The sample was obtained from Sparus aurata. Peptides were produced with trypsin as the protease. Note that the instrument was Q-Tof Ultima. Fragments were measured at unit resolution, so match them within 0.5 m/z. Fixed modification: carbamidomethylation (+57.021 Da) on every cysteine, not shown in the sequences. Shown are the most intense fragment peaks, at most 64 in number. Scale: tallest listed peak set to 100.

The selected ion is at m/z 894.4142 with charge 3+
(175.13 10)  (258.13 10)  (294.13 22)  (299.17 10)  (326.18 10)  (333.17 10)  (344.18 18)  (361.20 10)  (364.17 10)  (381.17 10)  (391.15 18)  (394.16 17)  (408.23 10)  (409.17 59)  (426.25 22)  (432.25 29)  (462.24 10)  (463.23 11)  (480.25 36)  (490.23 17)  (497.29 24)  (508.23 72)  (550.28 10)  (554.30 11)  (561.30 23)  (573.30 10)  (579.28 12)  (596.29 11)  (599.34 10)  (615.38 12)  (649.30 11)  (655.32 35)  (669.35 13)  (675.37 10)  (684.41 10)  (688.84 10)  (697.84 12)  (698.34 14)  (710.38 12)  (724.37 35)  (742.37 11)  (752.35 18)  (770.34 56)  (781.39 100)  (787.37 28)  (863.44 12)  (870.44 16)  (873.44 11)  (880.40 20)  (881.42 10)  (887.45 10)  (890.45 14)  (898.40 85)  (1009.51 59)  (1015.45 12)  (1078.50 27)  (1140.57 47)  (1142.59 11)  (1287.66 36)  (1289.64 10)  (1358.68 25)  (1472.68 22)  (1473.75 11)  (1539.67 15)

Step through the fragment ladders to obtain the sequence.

A precursor at m/z 894.4142 with charge 3+ means a neutral mass of 2680.221 Da.

Start at 19.018 (water plus a proton) and follow the y series from the C-terminus:
y1 175.13: +156.11 = R
y2 361.20: +186.07 = W
y3 432.25: +71.05 = A
y4 561.30: +129.05 = E
y5 724.37: +163.07 = Y
y6 781.39: +57.02 = G
y8 1009.51: +228.12 = a gap that fits D + L/I, or E + V, or M + P, or N + N (order open)
y9 1140.57: +131.06 = M
y10 1287.66: +147.09 = F
y11 1358.68: +71.02 = A
y12 1472.68: +114.00 = N
Whole peptide (MH+) minus the last y ion: 1208.55 = residues left unassigned

Stepping through the b ions from the N-terminus, beginning from a proton (1.007):
b2 294.13: +293.12 = a gap that fits H + R (order open)
b3 409.17: +115.04 = D
b4 508.23: +99.06 = V
b5 655.32: +147.09 = F
b6 770.34: +115.02 = D
b7 898.40: +128.06 = K/Q

Between the cleavages of b 898.40 and y 1472.68, by the precursor mass: 311.16 = residues left unassigned

From these steps alone: [293.12 Da]DVFD(K/Q)[311.16 Da]NAFM[228.12 Da]GYEAWR.

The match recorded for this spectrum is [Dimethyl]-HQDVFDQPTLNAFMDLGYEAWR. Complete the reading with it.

293.12: [Dimethyl]-HQ, 293.149 by calculation
311.16: PTL, 311.185 by calculation
228.12: DL, 228.111 by calculation
Peptide mass: 2680.238 Da (calculated).

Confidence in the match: very likely, 90%
Peak identities:
175.13  y1
294.13  b2
344.18  y2-NH3
361.20  y2
381.17  a3
391.15  b3-H2O or y6++
409.17  b3
432.25  y3
480.25  a4
490.23  b4-H2O
508.23  b4
561.30  y4
655.32  b5
688.84  b12-H2O++
697.84  b12++
724.37  y5
742.37  a6
752.35  b6-H2O
770.34  b6
781.39  y6
870.44  a7
880.40  b7-H2O
898.40  b7
1009.51  y8
1078.50  b9-H2O or y18-H2O++
1140.57  y9
1287.66  y10
1358.68  y11
1472.68  y12
1473.75  y12 M+1